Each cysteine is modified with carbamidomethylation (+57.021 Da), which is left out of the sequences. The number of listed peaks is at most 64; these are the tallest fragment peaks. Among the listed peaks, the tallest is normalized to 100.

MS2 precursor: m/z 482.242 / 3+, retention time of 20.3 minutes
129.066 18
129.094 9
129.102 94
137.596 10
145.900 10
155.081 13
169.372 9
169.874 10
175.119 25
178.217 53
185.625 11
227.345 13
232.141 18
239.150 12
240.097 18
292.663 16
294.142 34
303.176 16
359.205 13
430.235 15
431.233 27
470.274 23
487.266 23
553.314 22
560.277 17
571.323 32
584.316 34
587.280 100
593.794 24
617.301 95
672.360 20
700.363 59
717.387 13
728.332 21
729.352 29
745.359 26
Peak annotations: 175.119: y1, 303.176: y2, 431.233: y3, 560.277: y4, 617.301: y5, 745.359: y6, 470.274: b4, 571.323: b5, 700.363: b6, 728.332: y6-NH3, 553.314: b5-H2O
Likeliest peptide: LRAETEQGEQQR
Conf.: very high, 99%
Alternatives: nothing close
Monoisotopic mass: 1443.7066 Da
Matched intensity: 37%
Bonds covered: 8 of 11
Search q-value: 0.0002
Protein: Plectin (PLEC, Q15149)
Residues: 1855-1866
Species: Homo sapiens
Observed mass: 1443.704 Da
Order taken from the database: L1-E4

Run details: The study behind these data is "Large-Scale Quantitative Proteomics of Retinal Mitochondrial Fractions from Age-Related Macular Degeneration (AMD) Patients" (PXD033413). The sample material stems from Homo sapiens. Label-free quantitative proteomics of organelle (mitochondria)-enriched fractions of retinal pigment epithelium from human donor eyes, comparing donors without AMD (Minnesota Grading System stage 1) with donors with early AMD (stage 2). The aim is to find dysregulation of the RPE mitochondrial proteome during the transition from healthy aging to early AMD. Conditions of this sample: material: retinal pigment epithelium, organelle-enriched fraction; clinical group: early AMD (Minnesota Grading System stage 2). Proteins were digested with trypsin. Instrument for these spectra: Orbitrap Fusion Lumos.